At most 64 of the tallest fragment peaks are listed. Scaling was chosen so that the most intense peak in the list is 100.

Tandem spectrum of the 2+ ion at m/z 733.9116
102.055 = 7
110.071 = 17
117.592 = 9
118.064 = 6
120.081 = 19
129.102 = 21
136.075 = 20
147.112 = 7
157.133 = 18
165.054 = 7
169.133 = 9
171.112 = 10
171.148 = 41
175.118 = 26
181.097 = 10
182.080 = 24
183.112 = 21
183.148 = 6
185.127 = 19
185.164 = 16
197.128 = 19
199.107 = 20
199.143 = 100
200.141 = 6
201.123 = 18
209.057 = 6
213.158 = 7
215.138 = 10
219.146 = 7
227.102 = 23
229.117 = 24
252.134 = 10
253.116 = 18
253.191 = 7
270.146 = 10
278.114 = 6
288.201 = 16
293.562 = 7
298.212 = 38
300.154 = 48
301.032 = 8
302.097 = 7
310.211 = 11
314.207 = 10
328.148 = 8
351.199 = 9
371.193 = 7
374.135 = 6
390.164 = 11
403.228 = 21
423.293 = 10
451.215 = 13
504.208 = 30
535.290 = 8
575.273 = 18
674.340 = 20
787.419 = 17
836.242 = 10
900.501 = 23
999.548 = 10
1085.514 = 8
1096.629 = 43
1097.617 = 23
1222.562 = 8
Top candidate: LADAPVLLVGDIDR (0.99)
PTMs: none
Formula: C65H111N17O21
Theoretical neutral mass: 1465.8140 Da
Mass error: -3.7 ppm
Matched intensity: 27%
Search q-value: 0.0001
Organism: Nitrospira moscoviensis
Annotation:
a2: 157.13
y1: 175.12
b2: 185.13
b3: 300.15
int(PVL): 310.21
b4: 371.19
y3: 403.23
int(PVLL): 423.29
y5: 575.27
y6: 674.34
y7: 787.42
y8: 900.50
y10: 1096.63

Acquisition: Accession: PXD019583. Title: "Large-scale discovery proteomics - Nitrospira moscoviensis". Sample: Nitrospira moscoviensis. Enzyme used for proteolysis: trypsin. Data were collected on Q Exactive.